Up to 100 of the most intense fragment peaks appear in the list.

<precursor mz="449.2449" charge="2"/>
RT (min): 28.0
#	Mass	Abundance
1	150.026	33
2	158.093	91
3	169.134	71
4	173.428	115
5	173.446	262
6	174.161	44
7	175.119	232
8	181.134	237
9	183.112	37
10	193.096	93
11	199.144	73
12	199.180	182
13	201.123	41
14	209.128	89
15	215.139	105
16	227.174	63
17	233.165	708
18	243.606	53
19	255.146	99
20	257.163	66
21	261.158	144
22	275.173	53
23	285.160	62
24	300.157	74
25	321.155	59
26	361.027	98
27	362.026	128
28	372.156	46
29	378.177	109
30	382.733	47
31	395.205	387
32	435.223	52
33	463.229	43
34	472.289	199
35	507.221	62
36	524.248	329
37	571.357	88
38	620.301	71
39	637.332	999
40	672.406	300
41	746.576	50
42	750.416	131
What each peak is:
| m/z | ion |
|---|---|
| 158.093 | y1-NH3 |
| 175.119 | y1 |
| 199.180 | int. II-CO |
| 227.174 | int. II |
| 233.165 | a2 |
| 261.158 | b2 |
| 300.157 | int. IEG |
| 321.155 | y2-NH3 |
| 378.177 | y3-NH3 |
| 395.205 | y3 |
| 507.221 | y4-NH3 |
| 524.248 | y4 |
| 620.301 | y5-NH3 |
| 637.332 | y5 |
| 750.416 | y6 |
Candidates:
1. FIIEGYR	fairly confident
2. FLIEGYR	doubtful
PTMs: none; Share of listed intensity explained: 58%; Bond coverage: 5 of 6; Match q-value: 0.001; From protein: RNA methylase (SAMEA1710456_03462, A0AAX3HBM6); Position in protein: 31-37; Neutral mass: 896.475 Da; Residues whose order the peaks leave open: G5-Y6

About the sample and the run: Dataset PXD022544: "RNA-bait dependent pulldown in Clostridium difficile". Species sampled: Clostridioides difficile 630. Sample conditions: strain: 630; material: cell lysate; extract: RNA-bait pull-down eluate (streptavidin beads). Digestion of the proteins employed trypsin. The instrument in this experiment was Orbitrap Fusion; ions were fragmented by HCD.